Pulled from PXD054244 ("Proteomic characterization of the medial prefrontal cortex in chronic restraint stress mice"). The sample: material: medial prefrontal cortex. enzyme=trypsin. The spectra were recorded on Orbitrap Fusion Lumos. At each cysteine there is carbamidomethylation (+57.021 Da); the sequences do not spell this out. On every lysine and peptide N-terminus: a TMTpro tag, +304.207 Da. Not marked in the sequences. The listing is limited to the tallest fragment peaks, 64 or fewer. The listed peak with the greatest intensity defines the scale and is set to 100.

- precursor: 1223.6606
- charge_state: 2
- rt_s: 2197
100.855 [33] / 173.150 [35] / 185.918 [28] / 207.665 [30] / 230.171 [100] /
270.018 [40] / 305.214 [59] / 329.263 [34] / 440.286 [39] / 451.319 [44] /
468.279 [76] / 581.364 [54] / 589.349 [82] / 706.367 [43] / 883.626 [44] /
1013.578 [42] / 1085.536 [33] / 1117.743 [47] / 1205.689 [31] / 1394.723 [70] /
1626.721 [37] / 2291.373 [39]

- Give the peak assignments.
  451.319 → y1 +K
883.626 → y2 +K
1117.743 → y4 +AY
468.279 → b1 +Y
581.364 → b2 +L
1085.536 → b6
440.286 → a1
305.214 → tag ion

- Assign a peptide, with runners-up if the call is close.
  YLMEEDEDAYKK - near certain, 99%

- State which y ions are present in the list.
  y1, y2 and y4.

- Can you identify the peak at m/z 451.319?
  m/z 451.319, ion y1, the last residue (K), charge 1+.

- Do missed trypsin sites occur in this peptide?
  1, after K11.

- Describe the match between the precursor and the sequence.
  That is an error of +6.0 ppm, since the calculated m/z is 1223.6532.